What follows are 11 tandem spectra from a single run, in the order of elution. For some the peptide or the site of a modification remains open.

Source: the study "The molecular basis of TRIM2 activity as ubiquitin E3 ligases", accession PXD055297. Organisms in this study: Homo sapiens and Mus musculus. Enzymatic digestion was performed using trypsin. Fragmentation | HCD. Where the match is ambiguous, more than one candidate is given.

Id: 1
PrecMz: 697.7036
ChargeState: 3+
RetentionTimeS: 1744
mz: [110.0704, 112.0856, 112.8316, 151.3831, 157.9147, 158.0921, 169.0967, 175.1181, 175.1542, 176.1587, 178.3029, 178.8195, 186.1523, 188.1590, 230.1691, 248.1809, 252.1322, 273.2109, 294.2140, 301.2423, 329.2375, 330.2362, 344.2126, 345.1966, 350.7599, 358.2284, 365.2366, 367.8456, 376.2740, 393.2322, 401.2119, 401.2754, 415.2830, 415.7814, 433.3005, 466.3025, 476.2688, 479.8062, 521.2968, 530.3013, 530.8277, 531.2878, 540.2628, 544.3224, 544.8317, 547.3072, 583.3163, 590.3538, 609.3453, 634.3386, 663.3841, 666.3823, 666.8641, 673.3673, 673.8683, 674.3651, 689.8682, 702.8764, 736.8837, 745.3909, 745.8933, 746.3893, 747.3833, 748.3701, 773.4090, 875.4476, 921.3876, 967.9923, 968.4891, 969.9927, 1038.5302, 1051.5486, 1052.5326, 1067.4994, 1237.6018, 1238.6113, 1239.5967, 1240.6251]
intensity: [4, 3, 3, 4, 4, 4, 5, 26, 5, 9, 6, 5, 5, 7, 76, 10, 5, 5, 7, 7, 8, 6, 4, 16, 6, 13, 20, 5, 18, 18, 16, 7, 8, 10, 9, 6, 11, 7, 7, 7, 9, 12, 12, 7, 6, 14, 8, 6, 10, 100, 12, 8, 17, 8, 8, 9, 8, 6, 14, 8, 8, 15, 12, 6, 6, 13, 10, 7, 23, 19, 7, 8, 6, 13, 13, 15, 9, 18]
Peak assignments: y1 +R at 175.1181, y5 at 531.2878, y8 +GSA at 746.3893, b1++ +[+229.1629]-K[+229.1629] at 294.2140, b2++ +L at 350.7599, b3++ +E at 415.2830, b4++ +E at 479.8062, b5++ +E at 544.3224, b7++ +EE at 673.3673, b9++ +GS at 745.3909, y1-NH3 at 158.0921, b9-NH3++ at 736.8837, Imm-R-NH3 at 112.0856, tag ion at 230.1691, b7++ isotope at 673.8683, b7++ 2nd isotope at 674.3651, b9++ isotope at 745.8933
Candidate: [+229.1629]-K[+229.1629]LEEEEEGSAPATSR (confidence 0.85)

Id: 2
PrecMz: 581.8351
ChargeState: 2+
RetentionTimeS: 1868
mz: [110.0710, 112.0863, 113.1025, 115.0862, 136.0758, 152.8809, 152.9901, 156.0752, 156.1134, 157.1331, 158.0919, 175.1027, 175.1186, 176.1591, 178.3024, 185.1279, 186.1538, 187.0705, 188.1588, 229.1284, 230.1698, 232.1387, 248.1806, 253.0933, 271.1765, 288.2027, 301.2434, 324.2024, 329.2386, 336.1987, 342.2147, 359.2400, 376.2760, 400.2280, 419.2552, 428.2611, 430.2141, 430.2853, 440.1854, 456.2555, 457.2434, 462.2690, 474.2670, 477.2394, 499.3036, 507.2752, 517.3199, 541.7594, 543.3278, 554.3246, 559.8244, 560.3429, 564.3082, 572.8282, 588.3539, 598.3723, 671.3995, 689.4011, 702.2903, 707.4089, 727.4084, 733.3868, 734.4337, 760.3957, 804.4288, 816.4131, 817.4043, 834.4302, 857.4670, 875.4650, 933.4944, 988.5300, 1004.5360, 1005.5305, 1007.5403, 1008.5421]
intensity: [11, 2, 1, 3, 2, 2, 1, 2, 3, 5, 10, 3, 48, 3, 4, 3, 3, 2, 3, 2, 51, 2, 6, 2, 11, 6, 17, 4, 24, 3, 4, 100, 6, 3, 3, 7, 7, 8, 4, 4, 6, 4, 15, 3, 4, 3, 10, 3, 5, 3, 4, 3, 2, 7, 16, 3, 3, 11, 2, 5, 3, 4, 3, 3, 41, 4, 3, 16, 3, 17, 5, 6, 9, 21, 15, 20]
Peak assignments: y1 +R at 175.1186, y2 +L at 288.2027, y3 +A at 359.2400, b2 +[+229.1629]-SL at 430.2853, b3 +S at 517.3199, b5 +ES at 733.3868, b6 +A at 804.4288, b7 +A at 875.4650, y1-NH3 at 158.0919, y2-NH3 at 271.1765, y3-NH3 at 342.2147, b3-H2O at 499.3036, precursor-H2O++ at 572.8282, int(AL-CO) at 157.1331, int(AL) at 185.1279, Imm-R-NH3 at 112.0863, tag ion at 230.1698
Candidate: [+229.1629]-SLSESAALR (confidence 0.60)

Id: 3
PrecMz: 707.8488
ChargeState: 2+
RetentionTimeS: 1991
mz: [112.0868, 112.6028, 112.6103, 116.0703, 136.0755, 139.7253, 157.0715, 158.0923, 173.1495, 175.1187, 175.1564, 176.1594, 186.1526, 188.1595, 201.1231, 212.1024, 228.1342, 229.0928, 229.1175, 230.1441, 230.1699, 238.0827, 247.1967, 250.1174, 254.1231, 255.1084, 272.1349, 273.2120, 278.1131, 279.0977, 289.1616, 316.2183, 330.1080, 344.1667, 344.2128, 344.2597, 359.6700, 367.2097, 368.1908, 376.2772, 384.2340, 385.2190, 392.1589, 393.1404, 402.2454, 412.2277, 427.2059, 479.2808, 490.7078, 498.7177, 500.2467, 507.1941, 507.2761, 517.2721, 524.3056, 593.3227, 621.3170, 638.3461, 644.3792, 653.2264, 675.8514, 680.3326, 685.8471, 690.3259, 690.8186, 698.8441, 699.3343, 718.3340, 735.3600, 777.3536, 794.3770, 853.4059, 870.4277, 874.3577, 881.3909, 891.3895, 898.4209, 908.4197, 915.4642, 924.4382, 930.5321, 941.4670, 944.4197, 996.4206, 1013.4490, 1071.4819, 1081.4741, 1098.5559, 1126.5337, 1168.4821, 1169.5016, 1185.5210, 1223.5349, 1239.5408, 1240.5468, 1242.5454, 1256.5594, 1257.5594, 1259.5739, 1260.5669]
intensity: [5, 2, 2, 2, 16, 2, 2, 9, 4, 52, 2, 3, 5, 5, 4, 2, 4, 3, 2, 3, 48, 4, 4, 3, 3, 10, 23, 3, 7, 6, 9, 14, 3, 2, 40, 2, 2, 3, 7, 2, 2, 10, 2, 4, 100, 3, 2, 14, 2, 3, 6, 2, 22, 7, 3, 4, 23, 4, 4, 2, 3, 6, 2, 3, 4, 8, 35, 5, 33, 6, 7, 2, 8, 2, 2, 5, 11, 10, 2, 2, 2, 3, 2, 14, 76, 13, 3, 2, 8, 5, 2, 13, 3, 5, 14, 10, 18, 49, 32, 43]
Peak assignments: nothing assigned
Candidate: unknown

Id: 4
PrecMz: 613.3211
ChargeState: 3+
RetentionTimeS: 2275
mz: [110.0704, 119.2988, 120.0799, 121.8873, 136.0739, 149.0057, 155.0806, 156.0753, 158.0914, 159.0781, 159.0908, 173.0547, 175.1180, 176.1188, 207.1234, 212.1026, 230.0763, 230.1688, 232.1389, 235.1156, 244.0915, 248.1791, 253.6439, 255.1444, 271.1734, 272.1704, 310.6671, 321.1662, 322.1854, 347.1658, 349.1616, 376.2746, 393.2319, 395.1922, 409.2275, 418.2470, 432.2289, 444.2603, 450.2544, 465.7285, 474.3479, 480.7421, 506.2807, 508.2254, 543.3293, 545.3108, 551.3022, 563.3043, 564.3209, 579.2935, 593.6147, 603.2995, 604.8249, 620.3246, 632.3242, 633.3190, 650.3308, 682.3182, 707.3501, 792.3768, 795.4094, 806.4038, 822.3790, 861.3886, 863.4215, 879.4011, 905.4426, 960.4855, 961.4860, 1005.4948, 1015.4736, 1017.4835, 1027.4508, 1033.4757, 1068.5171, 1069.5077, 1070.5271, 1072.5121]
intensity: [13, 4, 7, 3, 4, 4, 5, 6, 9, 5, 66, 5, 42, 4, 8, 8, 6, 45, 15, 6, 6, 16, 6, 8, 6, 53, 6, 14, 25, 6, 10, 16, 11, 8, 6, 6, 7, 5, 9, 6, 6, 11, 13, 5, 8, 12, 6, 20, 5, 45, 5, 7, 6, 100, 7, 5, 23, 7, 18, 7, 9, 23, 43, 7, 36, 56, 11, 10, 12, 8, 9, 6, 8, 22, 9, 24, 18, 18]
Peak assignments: nothing assigned
Candidate: unknown
Part of the spectrum fits: [+229.1629]-YGEAGDGPGWGGPHPR (3+), giving y1 at 175.1180, y2 at 272.1704, y3 at 409.2275, b2 at 450.2544, y4 at 506.2807, y5 at 563.3043, b3 at 579.2935, y6 at 620.3246, b4 at 650.3308, y7 at 806.4038, b6 at 822.3790, y8 at 863.4215, b7 at 879.4011, y9 at 960.4855, b9 at 1033.4757

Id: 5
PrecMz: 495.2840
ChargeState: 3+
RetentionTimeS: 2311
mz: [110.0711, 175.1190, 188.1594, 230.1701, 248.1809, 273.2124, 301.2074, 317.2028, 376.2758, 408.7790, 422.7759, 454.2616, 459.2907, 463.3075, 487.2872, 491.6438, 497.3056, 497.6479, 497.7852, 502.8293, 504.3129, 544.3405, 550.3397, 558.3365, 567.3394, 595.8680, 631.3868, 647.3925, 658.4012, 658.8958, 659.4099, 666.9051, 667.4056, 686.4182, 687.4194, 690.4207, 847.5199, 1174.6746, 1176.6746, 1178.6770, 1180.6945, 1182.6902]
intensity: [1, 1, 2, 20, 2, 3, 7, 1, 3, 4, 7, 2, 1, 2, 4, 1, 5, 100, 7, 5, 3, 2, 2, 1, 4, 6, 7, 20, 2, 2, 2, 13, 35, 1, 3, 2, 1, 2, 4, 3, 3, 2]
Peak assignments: nothing assigned
Candidate: unassigned

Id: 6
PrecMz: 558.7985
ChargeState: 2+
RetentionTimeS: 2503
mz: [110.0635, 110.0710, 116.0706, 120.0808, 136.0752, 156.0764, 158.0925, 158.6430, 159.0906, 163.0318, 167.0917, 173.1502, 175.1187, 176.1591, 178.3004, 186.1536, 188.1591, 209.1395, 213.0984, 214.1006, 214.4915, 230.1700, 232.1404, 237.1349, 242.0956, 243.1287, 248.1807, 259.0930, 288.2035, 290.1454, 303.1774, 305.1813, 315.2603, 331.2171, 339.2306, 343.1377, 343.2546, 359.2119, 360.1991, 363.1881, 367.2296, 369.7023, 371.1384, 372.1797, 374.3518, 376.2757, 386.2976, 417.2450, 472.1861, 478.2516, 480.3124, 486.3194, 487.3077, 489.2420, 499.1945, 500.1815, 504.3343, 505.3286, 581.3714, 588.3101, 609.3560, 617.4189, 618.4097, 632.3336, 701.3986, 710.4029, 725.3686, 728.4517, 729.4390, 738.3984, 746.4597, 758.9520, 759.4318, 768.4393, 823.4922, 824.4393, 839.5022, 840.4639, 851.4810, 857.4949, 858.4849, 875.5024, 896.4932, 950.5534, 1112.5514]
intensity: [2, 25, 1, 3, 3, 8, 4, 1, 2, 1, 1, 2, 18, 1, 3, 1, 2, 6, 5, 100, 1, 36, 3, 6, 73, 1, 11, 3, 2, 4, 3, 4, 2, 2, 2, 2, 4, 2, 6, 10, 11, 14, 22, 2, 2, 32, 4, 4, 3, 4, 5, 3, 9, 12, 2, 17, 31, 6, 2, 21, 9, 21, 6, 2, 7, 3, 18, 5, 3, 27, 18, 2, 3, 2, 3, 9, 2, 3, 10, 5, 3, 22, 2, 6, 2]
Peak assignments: nothing assigned
Candidate: no peptide assigned

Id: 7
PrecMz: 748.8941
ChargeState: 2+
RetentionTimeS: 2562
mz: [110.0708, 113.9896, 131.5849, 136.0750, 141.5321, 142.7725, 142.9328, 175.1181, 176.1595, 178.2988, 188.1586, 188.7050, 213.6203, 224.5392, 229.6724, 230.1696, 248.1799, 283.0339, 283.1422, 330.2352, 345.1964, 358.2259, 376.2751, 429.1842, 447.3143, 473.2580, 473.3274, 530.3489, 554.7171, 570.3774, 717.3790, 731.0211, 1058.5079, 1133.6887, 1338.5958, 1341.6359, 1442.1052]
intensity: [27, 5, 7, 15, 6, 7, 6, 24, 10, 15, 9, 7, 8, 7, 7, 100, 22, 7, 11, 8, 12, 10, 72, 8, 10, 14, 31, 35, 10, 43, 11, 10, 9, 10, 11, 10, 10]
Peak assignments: nothing assigned
Candidate: unidentified

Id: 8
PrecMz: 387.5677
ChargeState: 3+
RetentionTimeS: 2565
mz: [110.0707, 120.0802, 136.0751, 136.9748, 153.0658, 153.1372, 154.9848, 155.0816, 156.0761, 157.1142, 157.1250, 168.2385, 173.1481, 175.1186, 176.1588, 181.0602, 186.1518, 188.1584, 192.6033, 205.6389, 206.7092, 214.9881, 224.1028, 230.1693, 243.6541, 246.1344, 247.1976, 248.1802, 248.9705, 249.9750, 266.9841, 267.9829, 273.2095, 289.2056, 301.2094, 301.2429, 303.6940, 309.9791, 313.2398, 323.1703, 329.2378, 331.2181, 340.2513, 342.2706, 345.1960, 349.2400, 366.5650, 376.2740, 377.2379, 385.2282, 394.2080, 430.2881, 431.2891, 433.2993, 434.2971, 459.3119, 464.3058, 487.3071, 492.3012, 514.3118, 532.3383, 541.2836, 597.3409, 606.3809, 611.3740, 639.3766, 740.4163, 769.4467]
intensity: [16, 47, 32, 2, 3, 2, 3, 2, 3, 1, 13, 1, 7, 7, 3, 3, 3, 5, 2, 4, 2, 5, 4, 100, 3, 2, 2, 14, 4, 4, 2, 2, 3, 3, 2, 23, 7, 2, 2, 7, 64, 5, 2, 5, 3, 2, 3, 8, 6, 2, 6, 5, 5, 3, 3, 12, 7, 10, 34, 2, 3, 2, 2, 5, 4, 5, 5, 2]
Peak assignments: nothing assigned
Candidate: unknown

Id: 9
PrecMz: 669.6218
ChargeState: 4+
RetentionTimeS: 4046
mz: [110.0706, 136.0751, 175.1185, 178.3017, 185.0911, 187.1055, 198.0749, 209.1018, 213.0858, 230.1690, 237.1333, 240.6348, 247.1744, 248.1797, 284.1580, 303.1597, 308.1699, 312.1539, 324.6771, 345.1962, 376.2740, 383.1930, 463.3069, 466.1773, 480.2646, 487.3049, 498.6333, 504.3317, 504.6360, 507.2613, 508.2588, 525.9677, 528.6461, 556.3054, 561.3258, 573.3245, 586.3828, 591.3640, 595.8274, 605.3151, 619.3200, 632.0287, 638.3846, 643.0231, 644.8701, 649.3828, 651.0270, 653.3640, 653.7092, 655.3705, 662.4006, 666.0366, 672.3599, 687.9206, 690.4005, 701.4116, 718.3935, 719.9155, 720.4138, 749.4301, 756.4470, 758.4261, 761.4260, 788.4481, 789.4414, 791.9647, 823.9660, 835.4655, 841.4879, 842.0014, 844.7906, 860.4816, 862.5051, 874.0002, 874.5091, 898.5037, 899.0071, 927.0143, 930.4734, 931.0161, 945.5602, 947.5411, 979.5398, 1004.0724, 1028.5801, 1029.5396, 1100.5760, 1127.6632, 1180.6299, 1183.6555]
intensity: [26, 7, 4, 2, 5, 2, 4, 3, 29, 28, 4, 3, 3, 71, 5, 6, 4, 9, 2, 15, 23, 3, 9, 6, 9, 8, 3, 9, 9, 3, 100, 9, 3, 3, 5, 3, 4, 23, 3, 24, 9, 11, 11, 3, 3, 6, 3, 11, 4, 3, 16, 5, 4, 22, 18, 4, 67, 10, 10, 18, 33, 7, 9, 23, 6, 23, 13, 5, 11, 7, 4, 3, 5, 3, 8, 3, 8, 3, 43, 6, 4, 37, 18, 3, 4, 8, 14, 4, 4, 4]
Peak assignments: nothing assigned
Candidate: none found

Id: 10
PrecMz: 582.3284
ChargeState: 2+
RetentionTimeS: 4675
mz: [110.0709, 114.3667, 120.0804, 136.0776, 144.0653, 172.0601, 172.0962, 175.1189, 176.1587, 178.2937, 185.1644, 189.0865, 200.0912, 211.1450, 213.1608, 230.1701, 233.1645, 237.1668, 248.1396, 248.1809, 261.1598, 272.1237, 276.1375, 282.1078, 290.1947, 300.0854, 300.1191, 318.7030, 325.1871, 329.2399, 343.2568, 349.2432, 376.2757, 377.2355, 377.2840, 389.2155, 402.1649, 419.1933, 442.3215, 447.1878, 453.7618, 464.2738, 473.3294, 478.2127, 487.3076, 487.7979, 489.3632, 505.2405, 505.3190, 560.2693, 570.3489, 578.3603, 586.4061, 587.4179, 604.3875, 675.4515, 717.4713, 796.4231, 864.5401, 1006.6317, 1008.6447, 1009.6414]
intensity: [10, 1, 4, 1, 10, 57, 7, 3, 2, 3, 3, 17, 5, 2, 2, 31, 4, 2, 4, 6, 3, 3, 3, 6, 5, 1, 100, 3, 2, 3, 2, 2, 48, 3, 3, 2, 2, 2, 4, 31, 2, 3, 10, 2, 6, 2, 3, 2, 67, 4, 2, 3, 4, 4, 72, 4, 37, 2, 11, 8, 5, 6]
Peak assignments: nothing assigned
Candidate: no peptide assigned

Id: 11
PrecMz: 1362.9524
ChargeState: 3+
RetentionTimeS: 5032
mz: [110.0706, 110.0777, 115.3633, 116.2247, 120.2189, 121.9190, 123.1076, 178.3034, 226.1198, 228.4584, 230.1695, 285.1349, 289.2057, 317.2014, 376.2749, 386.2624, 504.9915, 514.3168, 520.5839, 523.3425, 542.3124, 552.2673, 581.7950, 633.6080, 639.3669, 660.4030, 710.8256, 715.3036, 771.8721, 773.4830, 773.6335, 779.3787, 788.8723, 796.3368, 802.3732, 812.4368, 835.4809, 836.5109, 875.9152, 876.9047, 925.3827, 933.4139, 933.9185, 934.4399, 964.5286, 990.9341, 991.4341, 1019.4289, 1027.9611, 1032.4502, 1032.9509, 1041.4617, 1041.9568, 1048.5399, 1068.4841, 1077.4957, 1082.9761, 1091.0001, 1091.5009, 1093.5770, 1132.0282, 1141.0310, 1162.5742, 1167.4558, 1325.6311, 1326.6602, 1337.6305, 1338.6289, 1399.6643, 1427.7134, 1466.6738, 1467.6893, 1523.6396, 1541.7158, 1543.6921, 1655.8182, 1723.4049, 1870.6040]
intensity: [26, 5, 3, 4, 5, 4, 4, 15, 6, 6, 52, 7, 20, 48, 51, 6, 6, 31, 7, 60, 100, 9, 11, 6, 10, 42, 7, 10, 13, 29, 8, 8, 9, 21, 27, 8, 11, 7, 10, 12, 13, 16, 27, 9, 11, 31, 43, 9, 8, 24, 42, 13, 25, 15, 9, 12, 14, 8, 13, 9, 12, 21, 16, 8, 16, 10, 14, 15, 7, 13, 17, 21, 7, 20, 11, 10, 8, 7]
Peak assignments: nothing assigned
Candidate: unknown